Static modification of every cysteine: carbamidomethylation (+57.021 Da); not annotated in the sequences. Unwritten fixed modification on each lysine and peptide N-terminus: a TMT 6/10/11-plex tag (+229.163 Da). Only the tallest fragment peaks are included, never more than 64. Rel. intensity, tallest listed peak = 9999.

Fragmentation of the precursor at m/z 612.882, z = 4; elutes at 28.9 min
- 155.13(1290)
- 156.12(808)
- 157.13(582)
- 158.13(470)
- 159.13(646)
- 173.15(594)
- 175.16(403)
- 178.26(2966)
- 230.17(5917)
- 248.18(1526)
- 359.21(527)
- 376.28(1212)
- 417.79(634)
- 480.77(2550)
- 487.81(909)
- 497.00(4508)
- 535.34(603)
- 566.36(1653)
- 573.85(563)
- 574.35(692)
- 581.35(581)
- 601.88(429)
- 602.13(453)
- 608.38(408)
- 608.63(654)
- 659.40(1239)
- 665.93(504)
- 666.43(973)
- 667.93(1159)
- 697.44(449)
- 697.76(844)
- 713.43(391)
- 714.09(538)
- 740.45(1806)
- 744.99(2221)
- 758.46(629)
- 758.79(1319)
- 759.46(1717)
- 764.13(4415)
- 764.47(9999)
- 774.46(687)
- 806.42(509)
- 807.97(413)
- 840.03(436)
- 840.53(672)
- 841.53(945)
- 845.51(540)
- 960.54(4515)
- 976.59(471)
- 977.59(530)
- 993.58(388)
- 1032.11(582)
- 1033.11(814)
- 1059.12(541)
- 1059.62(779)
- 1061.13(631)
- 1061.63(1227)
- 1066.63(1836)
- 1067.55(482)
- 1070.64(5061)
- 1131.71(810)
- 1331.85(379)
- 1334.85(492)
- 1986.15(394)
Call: EKEDKPAETKK (very strong, 99%)
Modified residues: only the fixed ones
Formula: C95[13C]20H195N20[15N]5O31
Intensity explained: 34%
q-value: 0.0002
Protein: LIM domain and actin binding 1 (Lima1, G3HX69)
Location: 517-527
Taxon: Cricetulus griseus
Order not shown by the fragments: K2-E3, P6-E8, T9-K10
Peaks accounted for: whole tag (230.17), b4 (960.54), y7³⁺ (497.00), b4²⁺ (480.77), y7²⁺ (744.99), y6²⁺ (566.36), b5²⁺ (659.40), y1 (376.28), y6 (1131.71), precursor-NH3⁴⁺ (608.63), y3²⁺ (417.79), y8³⁺ (535.34), b3 (845.51), b1 (359.21), y10³⁺ (697.44), b8²⁺ (807.97), precursor-H2O⁴⁺ (608.38)

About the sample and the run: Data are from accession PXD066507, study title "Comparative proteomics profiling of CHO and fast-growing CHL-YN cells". Sample origin: Cricetulus griseus. Experimental condition: tmt channels: CHO-K1-IgG cells, CHL-YN-IgG cells, lung tissue (triplicates); fraction: 12. Proteins were proteolysed with trypsin. Instrument and fragmentation method: Orbitrap Fusion Lumos, HCD.